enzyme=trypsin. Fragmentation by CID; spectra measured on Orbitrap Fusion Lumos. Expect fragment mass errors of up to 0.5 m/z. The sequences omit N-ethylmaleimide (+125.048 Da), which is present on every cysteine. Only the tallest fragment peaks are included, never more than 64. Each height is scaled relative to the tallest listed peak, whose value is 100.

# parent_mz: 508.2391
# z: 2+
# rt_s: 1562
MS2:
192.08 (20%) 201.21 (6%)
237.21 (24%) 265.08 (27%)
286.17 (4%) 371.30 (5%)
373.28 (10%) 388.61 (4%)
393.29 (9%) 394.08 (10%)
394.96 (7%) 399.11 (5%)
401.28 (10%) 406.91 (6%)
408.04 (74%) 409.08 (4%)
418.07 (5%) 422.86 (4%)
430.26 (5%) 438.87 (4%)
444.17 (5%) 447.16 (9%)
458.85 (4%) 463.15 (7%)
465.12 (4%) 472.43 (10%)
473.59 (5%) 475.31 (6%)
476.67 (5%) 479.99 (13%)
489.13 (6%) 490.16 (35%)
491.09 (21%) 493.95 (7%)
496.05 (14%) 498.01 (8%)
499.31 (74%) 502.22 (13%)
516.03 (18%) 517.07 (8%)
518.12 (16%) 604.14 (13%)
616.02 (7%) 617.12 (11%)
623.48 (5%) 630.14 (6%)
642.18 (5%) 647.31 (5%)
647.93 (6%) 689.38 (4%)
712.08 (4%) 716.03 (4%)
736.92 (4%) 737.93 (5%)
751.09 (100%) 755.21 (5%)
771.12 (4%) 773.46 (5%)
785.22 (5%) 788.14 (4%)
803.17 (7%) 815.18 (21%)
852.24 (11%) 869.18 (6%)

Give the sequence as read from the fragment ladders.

The neutral mass of the precursor (m/z 508.2391, 2+) is 1014.464 Da.

In the y series, reading runs from the C-terminus and begins at water plus a proton (19.018):
y? 489.13: +470.11 = a stretch that the mass alone does not identify
y? 604.14: +115.01 = D
y? 751.09: +146.95 = F
y? 852.24: +101.15 = T
The last y ion falls 163.23 short of MH+, which corresponds to Y

b series, read from the N-terminus, starting from a proton (1.007):
b2 265.08: +264.07 = a mass that would fit T + Y
b? 642.18: +377.10 = a stretch that the mass alone does not identify
b? 755.21: +113.03 = L/I
b? 869.18: +113.97 = N
What is left from the last b ion to MH+ less water: 128.28 = K/Q

b 642.18 plus y 489.13 differs from the neutral mass plus two protons by 114.83 = D

YTFDDINK is the matched peptide, and its calculated mass is 1014.466 Da. The mass differences alone cannot distinguish L from I or K from Q.

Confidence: 99%
Peak annotations: 751.09 -> y6 | 499.31 -> parent-H2O++ | 265.08 -> b2 | 604.14 -> y5 | 852.24 -> y7 | 394.08 -> b3-H2O | 869.18 -> b7 | 489.13 -> y4 | 642.18 -> b5 | 755.21 -> b6